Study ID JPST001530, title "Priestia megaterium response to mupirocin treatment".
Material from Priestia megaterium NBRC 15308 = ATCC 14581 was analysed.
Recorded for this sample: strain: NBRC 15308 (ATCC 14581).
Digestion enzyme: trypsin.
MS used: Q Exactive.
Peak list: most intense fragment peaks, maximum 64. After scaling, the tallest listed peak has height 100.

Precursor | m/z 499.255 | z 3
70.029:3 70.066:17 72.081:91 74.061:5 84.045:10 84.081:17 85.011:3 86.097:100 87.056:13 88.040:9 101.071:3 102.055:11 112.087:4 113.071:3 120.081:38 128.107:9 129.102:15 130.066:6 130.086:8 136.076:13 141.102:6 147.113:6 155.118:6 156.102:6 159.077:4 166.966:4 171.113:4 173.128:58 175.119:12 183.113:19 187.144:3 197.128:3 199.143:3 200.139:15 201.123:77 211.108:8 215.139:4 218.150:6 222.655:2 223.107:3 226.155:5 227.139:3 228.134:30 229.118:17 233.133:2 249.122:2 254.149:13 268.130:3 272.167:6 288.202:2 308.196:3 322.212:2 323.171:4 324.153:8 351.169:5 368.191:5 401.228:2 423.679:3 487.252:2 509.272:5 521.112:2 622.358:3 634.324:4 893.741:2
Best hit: VEFFGDEIDRIR
Assignment confidence: fairly high, 95%
Modified residues: none; Chemical formula: C67H102N18O21; Monoisotopic mass: 1494.7467 Da; Bonds covered: 6 of 11; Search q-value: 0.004; Species: Priestia megaterium; Precursor neutral mass: 1494.743 Da
Annotation: 175.119 = y1+; 288.202 = y2+; 222.655 = y3++; 401.228 = y6++; 487.252 = y8++; 634.324 = y10++; 229.118 = b2+; 211.108 = b2-H2O+; 201.123 = a2+; 72.081 = V immonium; 84.045 = E-H2O immonium; 86.097 = L/I immonium; 88.040 = D immonium; 102.055 = E immonium; 112.087 = R-NH3 immonium; 120.081 = F immonium